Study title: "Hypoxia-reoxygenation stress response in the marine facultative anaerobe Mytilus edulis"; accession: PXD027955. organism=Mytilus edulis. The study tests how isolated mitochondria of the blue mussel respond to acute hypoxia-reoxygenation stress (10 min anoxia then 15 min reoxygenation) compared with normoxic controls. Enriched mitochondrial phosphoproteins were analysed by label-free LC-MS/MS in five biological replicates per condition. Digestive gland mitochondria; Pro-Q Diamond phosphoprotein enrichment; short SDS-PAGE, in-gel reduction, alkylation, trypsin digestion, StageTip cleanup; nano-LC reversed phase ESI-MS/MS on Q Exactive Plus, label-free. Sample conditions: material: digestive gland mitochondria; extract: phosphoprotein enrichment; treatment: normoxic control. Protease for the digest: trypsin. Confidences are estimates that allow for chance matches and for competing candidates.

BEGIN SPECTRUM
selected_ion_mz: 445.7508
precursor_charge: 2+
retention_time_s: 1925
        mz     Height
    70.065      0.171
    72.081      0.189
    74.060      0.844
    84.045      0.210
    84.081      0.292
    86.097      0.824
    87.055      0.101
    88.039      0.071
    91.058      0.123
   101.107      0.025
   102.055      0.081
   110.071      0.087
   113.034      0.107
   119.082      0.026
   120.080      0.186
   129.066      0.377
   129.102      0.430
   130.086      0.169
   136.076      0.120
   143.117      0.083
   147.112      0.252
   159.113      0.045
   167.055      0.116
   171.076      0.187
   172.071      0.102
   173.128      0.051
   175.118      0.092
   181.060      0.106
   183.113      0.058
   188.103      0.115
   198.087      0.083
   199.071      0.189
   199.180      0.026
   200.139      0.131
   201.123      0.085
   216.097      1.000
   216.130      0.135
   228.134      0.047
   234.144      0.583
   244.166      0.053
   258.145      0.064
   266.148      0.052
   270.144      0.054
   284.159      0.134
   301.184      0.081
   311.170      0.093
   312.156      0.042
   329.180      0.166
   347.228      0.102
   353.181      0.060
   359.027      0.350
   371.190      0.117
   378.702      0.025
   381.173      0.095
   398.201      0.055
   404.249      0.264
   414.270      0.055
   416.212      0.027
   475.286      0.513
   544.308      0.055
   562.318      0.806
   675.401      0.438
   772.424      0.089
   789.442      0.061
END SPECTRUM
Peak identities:
147.112: y1 +K
234.144: y2 +S
347.228: y3 +L
404.249: y4 +G
475.286: y5 +A
562.318: y6 +S
675.401: y7 +L
789.442: y8 +N
216.097: b2 +TN
329.180: b3 +L
416.212: b4 +S
129.102: y1-H2O
130.086: y1-NH3
216.130: y2-H2O
544.308: y6-H2O
772.424: y8-NH3
198.087: b2-H2O
199.071: b2-NH3
311.170: b3-H2O
312.156: b3-NH3
398.201: b4-H2O
74.060: a1
188.103: a2
301.184: a3
129.066: internal-AG
173.128: internal-LS-CO
183.113: internal-LS-H2O
200.139: internal-NL-CO
201.123: internal-LS
228.134: internal-NL
258.145: internal-GLS
84.081: imm(K-NH3)
86.097: imm(L/I)
87.055: imm(N)
101.107: imm(K)
Peptide candidates:
1. TNLSAGLSK, probability 0.99
Modifications: none
Elemental formula: C37H67N11O14
Precursor error: +0.2 ppm
Intensity explained: 73%
Bonds covered: 8 of 8
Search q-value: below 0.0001
Protein: VWFA domain-containing protein (MEDL_41568, A0A8S3T3Z8)
Order not shown by the fragments: none